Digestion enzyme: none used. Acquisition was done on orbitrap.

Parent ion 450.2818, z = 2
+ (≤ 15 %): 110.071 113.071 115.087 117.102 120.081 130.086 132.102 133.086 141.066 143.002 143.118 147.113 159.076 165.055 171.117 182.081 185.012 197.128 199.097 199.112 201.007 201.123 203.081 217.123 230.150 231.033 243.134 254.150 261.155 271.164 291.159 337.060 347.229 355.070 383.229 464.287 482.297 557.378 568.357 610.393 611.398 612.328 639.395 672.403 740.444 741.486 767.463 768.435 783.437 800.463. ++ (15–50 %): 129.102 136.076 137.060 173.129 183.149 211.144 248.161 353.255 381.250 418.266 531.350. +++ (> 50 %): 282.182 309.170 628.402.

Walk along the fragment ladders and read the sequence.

Precursor record: m/z 450.2818 | charge 2+ | neutral mass 898.549 Da.

For the y series, read from the C-terminus and start from water plus a proton (19.018):
y1 147.113: +128.095 = K
y2 248.161: +101.048 = T
y3 347.229: +99.068 = V
y4 418.266: +71.037 = A
y5 531.350: +113.084 = L/I
y6 628.402: +97.052 = P
y7 741.486: +113.084 = L/I
From: last y ion; to: whole peptide (MH+); difference: 158.07 = possibly A + S, or G + T

b-ion series, N-terminus onward, starting at 1.007 (a proton):
b2 159.076: +158.069 = possibly A + S, or G + T
b 482.297: +323.221 = an open gap

What the steps support is <gap 158.069>LPLAVTK; they leave the rest open. Leu and Ile weigh the same, so both are written L.

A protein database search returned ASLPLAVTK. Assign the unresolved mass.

AS accounts for the 158.069 gap (calc. 158.069).
Peptide mass: 898.549 Da (calculated).

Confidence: firm, 99%
Peak identities: 628.402 y(6); 282.182 int(PLA); 418.266 y(4); 531.350 y(5); 381.250 int(PLAV); 248.161 y(2); 129.102 y(1)-H2O; 347.229 y(3); 159.076 b(2); 147.113 y(1); 254.150 b(3)-H2O; 482.297 b(5); 141.066 b(2)-H2O; 130.086 y(1)-NH3; 464.287 b(5)-H2O; 201.123 y(4)-NH3++; 230.150 y(2)-H2O; 741.486 y(7); 610.393 y(6)-H2O